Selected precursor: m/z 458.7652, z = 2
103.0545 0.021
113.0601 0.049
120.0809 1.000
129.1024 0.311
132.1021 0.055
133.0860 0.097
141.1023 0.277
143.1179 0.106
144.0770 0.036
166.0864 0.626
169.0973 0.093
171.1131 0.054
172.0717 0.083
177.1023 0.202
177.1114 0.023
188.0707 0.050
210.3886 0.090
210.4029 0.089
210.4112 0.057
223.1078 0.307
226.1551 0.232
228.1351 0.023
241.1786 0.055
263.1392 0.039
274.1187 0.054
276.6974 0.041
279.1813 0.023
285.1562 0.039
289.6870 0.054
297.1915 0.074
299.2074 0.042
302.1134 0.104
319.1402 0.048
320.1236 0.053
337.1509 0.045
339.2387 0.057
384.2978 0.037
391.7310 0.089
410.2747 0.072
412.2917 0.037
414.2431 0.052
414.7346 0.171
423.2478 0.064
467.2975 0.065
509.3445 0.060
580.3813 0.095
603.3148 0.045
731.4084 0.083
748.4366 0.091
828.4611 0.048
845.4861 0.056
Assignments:
m/z 166.0864: y1
m/z 223.1078: y2
m/z 337.1509: y3
m/z 748.4366: y7
m/z 845.4861: y8
m/z 423.2478: y8²⁺
m/z 169.0973: b2
m/z 297.1915: b3
m/z 410.2747: b4
m/z 467.2975: b5
m/z 580.3813: b6
m/z 319.1402: y3-H2O
m/z 320.1236: y3-NH3
m/z 603.3148: y6-NH3
m/z 731.4084: y7-NH3
m/z 828.4611: y8-NH3
m/z 414.7346: y8-NH3²⁺
m/z 279.1813: b3-H2O
m/z 141.1023: a2
m/z 143.1179: IG-CO internal
m/z 144.0770: NG-CO internal
m/z 171.1131: IG internal
m/z 172.0717: NG internal
m/z 226.1551: PK internal
m/z 228.1351: IN internal
m/z 285.1562: GIN internal
m/z 299.2074: KIG internal
m/z 339.2387: PKI internal
m/z 412.2917: KIGI internal
m/z 509.3445: PKIGI internal
m/z 120.0809: immonium F
Ranking:
* APKIGINGF	0.99
Chemical formula: C43H69N11O11
Monoisotopic mass: 915.5178 Da
Matched intensity: 72%
Bonds covered: 8 of 8
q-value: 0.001
Observed mass: 915.516 Da
Stretches of unproven order: none

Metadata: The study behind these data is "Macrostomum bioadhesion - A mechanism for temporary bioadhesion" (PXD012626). The biological material was derived from Macrostomum lignano. Recorded for this sample: strain: DV1; material: adhesive footprints. Protease used: chymotrypsin. For these measurements the instrument was Q Exactive and fragmentation was done by HCD.